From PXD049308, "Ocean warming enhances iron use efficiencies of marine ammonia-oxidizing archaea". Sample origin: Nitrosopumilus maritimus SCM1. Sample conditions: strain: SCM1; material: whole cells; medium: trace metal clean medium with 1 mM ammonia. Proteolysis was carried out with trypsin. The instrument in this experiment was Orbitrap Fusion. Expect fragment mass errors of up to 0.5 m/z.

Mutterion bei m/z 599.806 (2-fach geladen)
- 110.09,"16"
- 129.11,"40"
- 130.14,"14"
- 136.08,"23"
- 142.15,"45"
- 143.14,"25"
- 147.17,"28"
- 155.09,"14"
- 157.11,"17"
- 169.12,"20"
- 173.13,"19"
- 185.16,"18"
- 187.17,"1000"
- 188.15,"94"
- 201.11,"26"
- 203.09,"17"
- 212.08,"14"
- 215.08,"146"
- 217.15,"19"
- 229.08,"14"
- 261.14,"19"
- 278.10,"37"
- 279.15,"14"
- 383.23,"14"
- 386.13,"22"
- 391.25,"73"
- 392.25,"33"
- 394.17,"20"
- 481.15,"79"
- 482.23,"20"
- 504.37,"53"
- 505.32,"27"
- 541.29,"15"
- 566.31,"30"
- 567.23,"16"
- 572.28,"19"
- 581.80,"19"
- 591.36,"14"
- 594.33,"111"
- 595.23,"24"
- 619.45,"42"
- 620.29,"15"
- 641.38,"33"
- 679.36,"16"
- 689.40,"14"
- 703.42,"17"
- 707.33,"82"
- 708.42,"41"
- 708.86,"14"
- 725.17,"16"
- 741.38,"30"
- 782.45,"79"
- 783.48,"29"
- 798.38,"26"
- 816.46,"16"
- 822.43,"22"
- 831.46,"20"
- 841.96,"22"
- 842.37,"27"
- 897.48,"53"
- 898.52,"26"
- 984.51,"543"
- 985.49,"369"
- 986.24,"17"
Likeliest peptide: TISDYDILMK
Conf.: 99%
Mods: none | Theoretical neutral mass: 1197.5951 Da | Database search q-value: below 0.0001 | Protein: Alkyl hydroperoxide reductase/ Thiol specific antioxidant/ Mal allergen (Nmar_0275, A9A343) | Residues: 98-107 | Order not fixed by the main ion series: T1-I2
Annotation:
m/z 147.17: y1
m/z 278.10: y2
m/z 391.25: y3
m/z 504.37: y4
m/z 619.45: y5
m/z 782.45: y6
m/z 897.48: y7
m/z 984.51: y8
m/z 215.08: b2
m/z 129.11: y1-H2O
m/z 187.17: a2
m/z 136.08: immonium Y
m/z 620.29: y5+i
m/z 783.48: y6+i
m/z 898.52: y7+i
m/z 985.49: y8+i